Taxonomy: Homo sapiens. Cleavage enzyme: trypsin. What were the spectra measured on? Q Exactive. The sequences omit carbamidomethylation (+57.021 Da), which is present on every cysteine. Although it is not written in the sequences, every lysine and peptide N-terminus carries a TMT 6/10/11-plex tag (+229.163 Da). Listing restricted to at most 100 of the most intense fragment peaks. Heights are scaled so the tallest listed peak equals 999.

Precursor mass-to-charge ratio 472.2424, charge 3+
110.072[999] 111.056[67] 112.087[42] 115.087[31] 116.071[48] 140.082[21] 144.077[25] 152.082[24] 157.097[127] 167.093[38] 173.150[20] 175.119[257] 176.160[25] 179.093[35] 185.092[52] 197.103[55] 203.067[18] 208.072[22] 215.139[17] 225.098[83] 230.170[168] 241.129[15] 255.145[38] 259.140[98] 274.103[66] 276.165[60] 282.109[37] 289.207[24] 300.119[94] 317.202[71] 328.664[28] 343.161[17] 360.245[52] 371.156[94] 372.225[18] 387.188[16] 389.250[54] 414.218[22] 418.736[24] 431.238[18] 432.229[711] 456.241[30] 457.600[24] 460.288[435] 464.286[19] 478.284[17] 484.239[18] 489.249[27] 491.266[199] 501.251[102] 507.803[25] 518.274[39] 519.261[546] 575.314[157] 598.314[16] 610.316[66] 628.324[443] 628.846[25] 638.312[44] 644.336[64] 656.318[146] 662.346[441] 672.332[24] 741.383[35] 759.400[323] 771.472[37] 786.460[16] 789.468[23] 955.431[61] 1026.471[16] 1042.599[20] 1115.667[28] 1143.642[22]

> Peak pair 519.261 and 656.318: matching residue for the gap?
Spacing 137.057 -> histidine (H), residue mass 137.059.

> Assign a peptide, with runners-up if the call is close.
SDSHPSDALTR
How sure: high, 99%

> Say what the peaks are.
| m/z | ion |
|---|---|
| 175.119 | y1 |
| 276.165 | y2 |
| 389.250 | y3 |
| 460.288 | y4 |
| 575.314 | y5 |
| 662.346 | y6 |
| 759.400 | y7 |
| 317.202 | b1 |
| 432.229 | b2 |
| 519.261 | b3 |
| 656.318 | b4 |
| 328.664 | b4++ |
| 955.431 | b7 |
| 1026.471 | b8 |
| 259.140 | y2-NH3 |
| 372.225 | y3-NH3 |
| 644.336 | y6-H2O |
| 741.383 | y7-H2O |
| 414.218 | b2-H2O |
| 501.251 | b3-H2O |
| 638.312 | b4-H2O |
| 289.207 | a1 |
| 491.266 | a3 |
| 628.324 | a4 |
| 157.097 | internal PS-CO |
| 185.092 | internal PS |
| 197.103 | internal SH-CO |
| 203.067 | internal DS |
| 215.139 | internal LT |
| 225.098 | internal SH |
| 274.103 | internal SDA |
| 282.109 | internal PSD-H2O |
| 300.119 | internal PSD |
| 371.156 | internal PSDA |
| 387.188 | internal SDAL |
| 484.239 | internal PSDAL |
| 110.072 | imm. H |
| 112.087 | imm. R-NH3 |
| 230.170 | cleaved tag |

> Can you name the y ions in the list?
y1, y2, y3, y4, y5, y6 and y7.

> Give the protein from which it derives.
Very long-chain specific acyl-CoA dehydrogenase, mitochondrial (ACADVL, P49748), residues 52 to 62.

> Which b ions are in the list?
b1, b2, b3, b4, b7 and b8.

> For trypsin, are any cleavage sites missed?
Missed cleavages: none.